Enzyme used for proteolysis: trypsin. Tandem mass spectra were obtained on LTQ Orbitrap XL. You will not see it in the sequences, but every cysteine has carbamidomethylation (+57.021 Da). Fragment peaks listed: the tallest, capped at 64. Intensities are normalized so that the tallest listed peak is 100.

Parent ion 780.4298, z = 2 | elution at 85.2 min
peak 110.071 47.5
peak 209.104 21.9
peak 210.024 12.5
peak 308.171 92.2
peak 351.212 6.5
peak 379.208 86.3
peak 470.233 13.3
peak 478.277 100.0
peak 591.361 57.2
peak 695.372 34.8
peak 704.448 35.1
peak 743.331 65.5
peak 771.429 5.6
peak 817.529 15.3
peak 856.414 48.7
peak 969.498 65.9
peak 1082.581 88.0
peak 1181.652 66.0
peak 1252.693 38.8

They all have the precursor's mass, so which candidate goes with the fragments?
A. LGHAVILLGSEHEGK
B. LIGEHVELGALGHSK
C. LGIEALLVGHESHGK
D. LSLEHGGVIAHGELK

A - LGHAVILLGSEHEGK. Matches (b and y ions) = 14 for A, 0 for B, 1 for C and 0 for D.

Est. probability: 99%
Fragment assignments: y4 = 470.233; y7 = 743.331; y8 = 856.414; y9 = 969.498; y10 = 1082.581; y11 = 1181.652; y12 = 1252.693; y13^2+ = 695.372; b3 = 308.171; b4 = 379.208; b5 = 478.277; b6 = 591.361; b7 = 704.448; b8 = 817.529; a4 = 351.212; precursor-H2O^2+ = 771.429; int(HA) = 209.104; H immonium = 110.071